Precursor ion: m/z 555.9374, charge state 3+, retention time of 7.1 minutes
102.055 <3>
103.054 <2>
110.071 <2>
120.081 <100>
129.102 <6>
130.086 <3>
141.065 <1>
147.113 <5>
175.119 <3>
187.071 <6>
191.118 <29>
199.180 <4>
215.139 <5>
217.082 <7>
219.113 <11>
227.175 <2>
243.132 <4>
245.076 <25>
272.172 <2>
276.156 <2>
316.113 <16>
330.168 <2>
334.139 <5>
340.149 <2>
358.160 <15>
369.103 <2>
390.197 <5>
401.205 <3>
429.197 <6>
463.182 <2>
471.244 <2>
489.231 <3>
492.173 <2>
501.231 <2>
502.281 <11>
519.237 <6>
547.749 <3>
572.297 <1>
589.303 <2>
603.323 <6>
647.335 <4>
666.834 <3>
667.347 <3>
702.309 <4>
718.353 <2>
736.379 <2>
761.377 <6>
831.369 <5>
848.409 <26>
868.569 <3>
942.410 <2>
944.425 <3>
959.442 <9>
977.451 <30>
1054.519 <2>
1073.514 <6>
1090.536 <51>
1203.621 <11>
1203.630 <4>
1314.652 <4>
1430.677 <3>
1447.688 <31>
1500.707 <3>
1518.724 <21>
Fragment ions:
  102.06 imm E
  120.08 imm F
  129.10 y1-H2O
  130.09 y1-NH3
  147.11 y1
  187.07 internal AD
  191.12 a2
  199.18 internal IL-CO
  215.14 internal EI-CO
  217.08 internal ES
  219.11 b2
  227.18 internal IL
  243.13 internal EI
  245.08 internal DE
  276.16 y2
  316.11 internal ADE
  330.17 internal LES
  334.14 b3
  340.15 internal DEI-H2O
  358.16 internal DEI
  390.20 y3
  429.20 internal ADEI
  463.18 b4
  471.24 internal DEIL
  489.23 y8++
  501.23 y4-H2O
  519.24 y4
  647.34 y5
  666.83 y11++
  761.38 y6
  848.41 y7
  959.44 y8-H2O
  977.45 y8
  1073.51 y9-NH3
  1090.54 y9
  1203.62 y10
  1314.65 y11-H2O
  1447.69 y12
  1500.71 y13-H2O
  1518.72 y13
Peptide: FADEILESNKENEK (prob. 99%)
Mods: none; Formula: C71H112N18O28; Calculated monoisotopic mass: 1664.7893 Da; Share of listed intensity explained: 87%; Cleavages seen: 13 of 13; Neutral mass: 1664.790 Da; Residues the ladder does not order: none

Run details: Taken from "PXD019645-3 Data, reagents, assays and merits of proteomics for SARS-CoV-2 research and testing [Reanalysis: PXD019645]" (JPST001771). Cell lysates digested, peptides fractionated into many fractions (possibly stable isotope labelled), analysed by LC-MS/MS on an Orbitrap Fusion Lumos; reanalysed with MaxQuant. Experimental condition: material: cells. The enzyme used for digestion was trypsin. The experiment used Orbitrap Fusion Lumos as its mass spectrometer.